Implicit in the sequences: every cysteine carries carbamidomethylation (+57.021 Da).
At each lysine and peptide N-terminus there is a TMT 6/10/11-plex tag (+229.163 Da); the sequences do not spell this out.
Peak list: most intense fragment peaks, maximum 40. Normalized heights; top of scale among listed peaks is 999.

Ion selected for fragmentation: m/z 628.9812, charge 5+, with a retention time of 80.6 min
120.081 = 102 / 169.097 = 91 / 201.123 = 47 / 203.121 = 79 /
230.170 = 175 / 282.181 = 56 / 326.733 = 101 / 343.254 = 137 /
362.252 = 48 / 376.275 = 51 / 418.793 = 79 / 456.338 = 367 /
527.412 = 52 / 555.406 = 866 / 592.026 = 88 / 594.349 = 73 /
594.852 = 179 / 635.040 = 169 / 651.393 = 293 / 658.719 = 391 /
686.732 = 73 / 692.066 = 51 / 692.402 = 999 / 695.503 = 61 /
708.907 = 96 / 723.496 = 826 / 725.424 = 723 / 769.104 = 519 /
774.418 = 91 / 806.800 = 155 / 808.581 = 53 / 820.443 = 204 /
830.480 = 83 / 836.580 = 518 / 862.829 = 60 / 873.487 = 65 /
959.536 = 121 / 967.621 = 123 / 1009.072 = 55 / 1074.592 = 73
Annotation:
- y1 +K, 376.28
- y3 +MS, 594.35
- y5 +PE, 820.44
- y8^2+ +VLR, 594.85
- y9^2+ +I, 651.39
- y10^2+ +D, 708.91
- y11^3+ +K, 592.03
- y12^3+ +E, 635.04
- y13^3+ +A, 658.72
- y14^3+ +T, 692.40
- y15^3+ +V, 725.42
- y16^3+ +M, 769.10
- y17^3+ +L, 806.80
- y18^3+ +A, 830.48
- y19^3+ +P, 862.83
- b1 +I, 343.25
- b2 +L, 456.34
- b3 +V, 555.41
- b5 +PA, 723.50
- b6 +L, 836.58
- b7 +M, 967.62
- a3, 527.41
- a5, 695.50
- a6, 808.58
- internal-PA, 169.10
- internal-VT, 201.12
- internal-PAL, 282.18
- intact tag, 230.17
Putative peptide: ILVPALMVTAEKDIVLRPEMSK
Match confidence: 99%
Modified residues: only the fixed ones; Molecular formula: C134[13C]12H253N30[15N]3O37S2; Matched intensity: 89%; Backbone bonds with an ion: 17 of 21; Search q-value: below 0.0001; Taxon: Mus musculus; Neutral mass: 3139.870 Da; Residues whose order the peaks leave open: V15-R17, P18-E19, M20-S21

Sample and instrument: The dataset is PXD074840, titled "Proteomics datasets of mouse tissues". Source organism: Mus musculus. Recorded for this sample: strain: C57BL/6N; sex: male and female mixed in TMT set. Digestion: trypsin. Which instrument and fragmentation? Orbitrap Exploris 240 and HCD.